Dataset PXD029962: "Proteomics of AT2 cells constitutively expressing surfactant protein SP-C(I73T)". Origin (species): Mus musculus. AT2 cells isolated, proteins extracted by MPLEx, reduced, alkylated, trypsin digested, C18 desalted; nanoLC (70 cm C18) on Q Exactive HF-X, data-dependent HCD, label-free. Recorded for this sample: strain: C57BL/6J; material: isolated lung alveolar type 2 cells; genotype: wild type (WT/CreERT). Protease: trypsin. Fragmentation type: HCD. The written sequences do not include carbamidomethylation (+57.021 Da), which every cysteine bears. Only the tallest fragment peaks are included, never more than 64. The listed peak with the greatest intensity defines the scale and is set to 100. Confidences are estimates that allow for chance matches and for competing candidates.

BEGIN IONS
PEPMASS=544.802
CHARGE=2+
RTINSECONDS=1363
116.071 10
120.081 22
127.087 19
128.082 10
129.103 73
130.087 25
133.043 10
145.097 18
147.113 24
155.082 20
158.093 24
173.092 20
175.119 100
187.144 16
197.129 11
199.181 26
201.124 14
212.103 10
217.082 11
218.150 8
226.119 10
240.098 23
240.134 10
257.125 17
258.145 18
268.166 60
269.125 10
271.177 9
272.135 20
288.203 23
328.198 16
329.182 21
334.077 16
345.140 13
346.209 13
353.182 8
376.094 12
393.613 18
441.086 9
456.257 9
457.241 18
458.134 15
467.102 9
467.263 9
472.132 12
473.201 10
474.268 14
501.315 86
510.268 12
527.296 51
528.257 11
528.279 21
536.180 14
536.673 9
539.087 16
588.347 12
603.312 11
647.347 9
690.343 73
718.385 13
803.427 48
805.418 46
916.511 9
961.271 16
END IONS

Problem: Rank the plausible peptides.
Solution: ATIISEQQAK (0.99)

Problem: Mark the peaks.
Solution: {"129.103": "y1-H2O", "690.343": "y6", "268.166": "b3-H2O", "803.427": "y7", "130.087": "y1-NH3", "147.113": "y1", "329.182": "y3-NH3", "173.092": "b2", "155.082": "b2-H2O", "145.097": "a2", "457.241": "y4-NH3", "328.198": "y3-H2O", "474.268": "y4", "201.124": "y2-NH3", "345.140": "int(SEQ)", "346.209": "y3", "603.312": "y5", "473.201": "int(SEQQ)", "916.511": "y8", "456.257": "y4-H2O", "218.150": "y2"}

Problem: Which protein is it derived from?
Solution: Signal transducer and activator of transcription 5A (Stat5a, P42230), residues 371 to 380; it is shared, with other genes numbering 1.

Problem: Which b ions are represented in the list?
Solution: b2.